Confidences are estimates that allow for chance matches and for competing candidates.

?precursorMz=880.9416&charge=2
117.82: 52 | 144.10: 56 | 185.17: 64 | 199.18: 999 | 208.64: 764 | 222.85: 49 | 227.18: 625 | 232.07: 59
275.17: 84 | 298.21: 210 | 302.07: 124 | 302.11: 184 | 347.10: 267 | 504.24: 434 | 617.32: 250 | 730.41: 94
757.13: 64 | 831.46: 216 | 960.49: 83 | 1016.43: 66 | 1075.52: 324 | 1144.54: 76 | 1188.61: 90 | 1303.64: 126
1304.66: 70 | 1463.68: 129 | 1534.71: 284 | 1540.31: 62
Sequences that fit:
1. LIAC(cam)DLDETLLNDQK | firm, 99%
PTMs: carbamidomethylation on C4; Elemental formula: C74H125N19O28S; Calculated mass: 1759.8662 Da; Precursor error: +1.4 ppm; Cleavages seen: 11 of 14; From protein: HAD family hydrolase (BSQ49_00970, A0A3Q8CC13); Residues: 4-18; Species: Liquorilactobacillus hordei; Neutral mass: 1759.869 Da
Explained peaks:
199.18  a(2)+
227.18  b(2)+
232.07  int(AC(cam))
275.17  y(2)+
298.21  b(3)+
347.10  int(AC(cam)D)
504.24  y(4)+
617.32  y(5)+
730.41  y(6)+
831.46  y(7)+
960.49  y(8)+
1075.52  y(9)+
1144.54  b(10)+
1188.61  y(10)+
1303.64  y(11)+
1463.68  y(12)+
1534.71  y(13)+

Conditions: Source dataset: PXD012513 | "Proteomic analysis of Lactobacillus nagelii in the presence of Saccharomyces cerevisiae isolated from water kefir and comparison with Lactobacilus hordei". Sample details: organism: Liquorilactobacillus hordei; strain: TMW 1.1822; material: whole culture cells; treatment: none (single culture); time: 10 hour; medium: water kefir medium. Digestion of the proteins employed trypsin. Instrument: Q Exactive HF; fragmentation: HCD.